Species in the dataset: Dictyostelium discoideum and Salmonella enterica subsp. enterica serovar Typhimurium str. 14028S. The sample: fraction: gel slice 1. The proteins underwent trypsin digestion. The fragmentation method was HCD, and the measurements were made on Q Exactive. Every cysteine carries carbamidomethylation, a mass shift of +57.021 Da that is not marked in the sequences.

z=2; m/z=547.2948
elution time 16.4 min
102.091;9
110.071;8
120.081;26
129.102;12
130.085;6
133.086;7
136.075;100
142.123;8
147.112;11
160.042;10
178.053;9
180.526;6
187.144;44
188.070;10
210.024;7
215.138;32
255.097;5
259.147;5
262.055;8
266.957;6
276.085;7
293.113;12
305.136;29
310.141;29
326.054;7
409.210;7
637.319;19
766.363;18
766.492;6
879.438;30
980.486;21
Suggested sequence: ITIEDLVM(diox)K
Assignment confidence: highly likely
Modifications: dioxidation on M8; Elemental formula: C47H84N10O17S; Calculated mass: 1092.5737 Da; Precursor mass error: +1.3 ppm; Intensity explained: 47%; Bonds covered: 7 of 8; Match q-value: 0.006; Source protein: Multifunctional protein pyr1-3 (pyr1-3, P20054); Location: 1732-1740; Organism: Dictyostelium discoideum; Stretches of unproven order: D5-L6
Ion assignments:
* 187.144 = a2+
* 215.138 = b2+
* 879.438 = y7+
* 310.141 = y2+
* 980.486 = y8+
* 637.319 = y5+
* 766.363 = y6+
* 129.102 = y1-H2O+
* 293.113 = y2-NH3+
* 147.112 = y1+
* 409.210 = y3+
* 130.085 = y1-NH3+